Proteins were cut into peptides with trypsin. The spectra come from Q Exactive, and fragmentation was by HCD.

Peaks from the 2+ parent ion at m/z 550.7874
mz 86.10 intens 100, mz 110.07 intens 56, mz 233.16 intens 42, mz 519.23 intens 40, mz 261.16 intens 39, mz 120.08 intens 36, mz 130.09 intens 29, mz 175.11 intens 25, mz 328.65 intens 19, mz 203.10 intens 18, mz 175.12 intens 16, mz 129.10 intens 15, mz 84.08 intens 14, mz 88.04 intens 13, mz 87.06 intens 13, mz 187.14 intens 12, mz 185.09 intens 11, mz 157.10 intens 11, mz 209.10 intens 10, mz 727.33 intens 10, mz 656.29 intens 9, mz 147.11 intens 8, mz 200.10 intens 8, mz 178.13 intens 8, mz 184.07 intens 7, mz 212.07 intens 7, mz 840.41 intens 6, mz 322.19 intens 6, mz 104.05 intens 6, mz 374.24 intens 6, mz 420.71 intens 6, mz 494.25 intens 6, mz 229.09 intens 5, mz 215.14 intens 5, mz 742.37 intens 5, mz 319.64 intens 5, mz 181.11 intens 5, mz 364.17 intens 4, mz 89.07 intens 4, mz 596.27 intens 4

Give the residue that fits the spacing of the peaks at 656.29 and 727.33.
The separation is 71.04, consistent with alanine (A) at residue mass 71.04.

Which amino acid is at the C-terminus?
Residue: arginine (R).

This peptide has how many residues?
Residues: 9.

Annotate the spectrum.
y1+ +R (175.12); y4+ +PSC(+57.02) (519.23); y5+ +H (656.29); y5++ (328.65); y6+ +A (727.33); y6++ (364.17); y7+ +L (840.41); y7++ (420.71); y8++ +F (494.25); b2+ +LF (261.16); b3+ +L (374.24); y5-H2O++ (319.64); a2+ (233.16); internal PS-CO (157.10); internal AH-CO (181.11); internal PS (185.09); internal AH (209.10); internal LAH (322.19); imm L/I (86.10); imm H (110.07); imm F (120.08)

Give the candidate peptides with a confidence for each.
{"LFLAHPSC(+57.02)R": "secure"}

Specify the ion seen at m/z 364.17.
The peak at m/z 364.17 is assigned to y6++, which represents the last 6 residues (AHPSCR), charge 2+.

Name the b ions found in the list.
b2 and b3.